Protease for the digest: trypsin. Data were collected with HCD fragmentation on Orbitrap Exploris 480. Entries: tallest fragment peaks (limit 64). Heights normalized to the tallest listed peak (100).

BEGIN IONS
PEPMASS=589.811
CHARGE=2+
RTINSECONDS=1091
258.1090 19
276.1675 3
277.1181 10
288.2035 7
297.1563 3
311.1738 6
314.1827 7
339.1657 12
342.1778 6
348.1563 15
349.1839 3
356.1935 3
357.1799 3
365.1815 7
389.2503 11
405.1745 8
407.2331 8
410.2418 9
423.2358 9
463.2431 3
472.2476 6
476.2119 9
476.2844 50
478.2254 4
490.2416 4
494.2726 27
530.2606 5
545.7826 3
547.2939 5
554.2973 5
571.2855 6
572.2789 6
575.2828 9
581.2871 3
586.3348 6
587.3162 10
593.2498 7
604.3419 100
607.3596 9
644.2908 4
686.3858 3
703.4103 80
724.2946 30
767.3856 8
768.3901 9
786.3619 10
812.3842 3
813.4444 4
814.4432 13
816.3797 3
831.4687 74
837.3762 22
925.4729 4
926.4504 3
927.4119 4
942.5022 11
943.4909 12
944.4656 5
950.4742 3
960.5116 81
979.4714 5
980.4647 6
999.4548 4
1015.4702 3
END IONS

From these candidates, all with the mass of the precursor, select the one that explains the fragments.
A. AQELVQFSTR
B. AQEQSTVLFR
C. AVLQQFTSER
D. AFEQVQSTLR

Candidate D: AFEQVQSTLR. Matched b and y ions: 2 for A, 1 for B, 1 for C and 11 for D.

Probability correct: 99%
Fragment assignments:
y2	288.2035
y3	389.2503
y4	476.2844
y5	604.3419
y6	703.4103
y7	831.4687
y8	960.5116
y9 2+	554.2973
b3	348.1563
b4	476.2119
b5	575.2828
y5-H2O	586.3348
y5-NH3	587.3162
y6-NH3	686.3858
y7-NH3	814.4432
y7-H2O 2+	407.2331
y8-H2O	942.5022
y8-NH3	943.4909
y8-NH3 2+	472.2476
y9-NH3 2+	545.7826
int(EQ)	258.1090
int(FE)	277.1181
int(EQV-H2O)	339.1657
int(QVQ)	356.1935
int(EQV)	357.1799
int(FEQ)	405.1745
Probably mixed in: AAAEKAEDPDC(+57.02)LAFTR, 3+, precursor 588.95. Ions: y2 276.1675, y3 423.2358, y4 494.2726, y5 607.3596, y6 767.3856, b8 786.3619, y8 979.4714